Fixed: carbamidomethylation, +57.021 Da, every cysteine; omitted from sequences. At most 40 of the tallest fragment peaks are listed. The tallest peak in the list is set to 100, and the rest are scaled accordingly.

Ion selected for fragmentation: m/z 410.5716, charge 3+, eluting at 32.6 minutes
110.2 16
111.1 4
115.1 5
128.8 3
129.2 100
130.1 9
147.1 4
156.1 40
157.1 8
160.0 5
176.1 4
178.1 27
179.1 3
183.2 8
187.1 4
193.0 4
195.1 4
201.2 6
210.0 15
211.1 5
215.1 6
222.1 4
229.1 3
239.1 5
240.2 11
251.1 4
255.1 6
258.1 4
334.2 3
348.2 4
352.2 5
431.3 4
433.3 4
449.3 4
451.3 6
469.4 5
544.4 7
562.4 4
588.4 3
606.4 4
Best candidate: GVEKPLHTLVH, probability 99%
Modifications: none | Molecular formula: C56H92N16O15 | Share of listed intensity explained: 47% | Residues whose order the peaks leave open: G1-H7, T8-L9
Interpreted peaks:
y1 156.1
y2 255.1
y4 469.4
y4-H2O 451.3
a2 129.2
imm(H) 110.2

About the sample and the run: Enzymatic digestion was performed using trypsin. How were the ions fragmented? By HCD. Fragment masses are of low resolution, good to about 0.5 m/z.